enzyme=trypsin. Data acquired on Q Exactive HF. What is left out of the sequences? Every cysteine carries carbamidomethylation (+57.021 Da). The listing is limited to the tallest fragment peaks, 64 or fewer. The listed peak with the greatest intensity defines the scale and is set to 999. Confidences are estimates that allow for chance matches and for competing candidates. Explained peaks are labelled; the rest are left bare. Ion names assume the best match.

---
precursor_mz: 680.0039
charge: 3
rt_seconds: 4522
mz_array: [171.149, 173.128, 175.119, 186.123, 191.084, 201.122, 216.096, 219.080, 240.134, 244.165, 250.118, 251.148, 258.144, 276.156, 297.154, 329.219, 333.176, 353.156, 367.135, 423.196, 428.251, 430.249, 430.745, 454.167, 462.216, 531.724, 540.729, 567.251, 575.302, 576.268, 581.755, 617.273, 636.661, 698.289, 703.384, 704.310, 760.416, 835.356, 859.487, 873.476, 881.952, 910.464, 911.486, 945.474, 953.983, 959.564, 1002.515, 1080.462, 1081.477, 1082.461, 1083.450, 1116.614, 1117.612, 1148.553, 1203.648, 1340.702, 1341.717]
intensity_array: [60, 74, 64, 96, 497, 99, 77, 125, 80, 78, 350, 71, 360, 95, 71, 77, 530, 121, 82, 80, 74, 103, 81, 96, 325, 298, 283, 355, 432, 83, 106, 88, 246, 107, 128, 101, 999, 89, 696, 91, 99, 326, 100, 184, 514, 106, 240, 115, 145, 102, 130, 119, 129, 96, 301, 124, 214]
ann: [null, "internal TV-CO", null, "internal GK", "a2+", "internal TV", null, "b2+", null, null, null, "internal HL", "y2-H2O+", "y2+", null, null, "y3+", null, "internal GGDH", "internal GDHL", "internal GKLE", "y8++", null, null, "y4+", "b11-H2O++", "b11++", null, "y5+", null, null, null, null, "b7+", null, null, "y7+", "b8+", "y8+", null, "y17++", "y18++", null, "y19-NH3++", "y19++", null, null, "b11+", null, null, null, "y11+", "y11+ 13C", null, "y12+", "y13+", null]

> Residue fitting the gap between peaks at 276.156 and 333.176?
The spacing comes out at 57.020. That corresponds to glycine (G), residue mass 57.021.

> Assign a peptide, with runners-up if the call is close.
{"MSGGDHLHSGTVVGKLEGEK": 0.99}

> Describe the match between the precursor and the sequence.
Error -2.5 ppm vs. calculated m/z 680.0056.

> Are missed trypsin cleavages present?
Cleavage did not occur after K15; the total is 1.

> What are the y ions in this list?
y2, y3, y4, y5, y7, y8, y11, y12, y13, y17, y18 and y19.

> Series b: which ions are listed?
b2, b7, b8 and b11.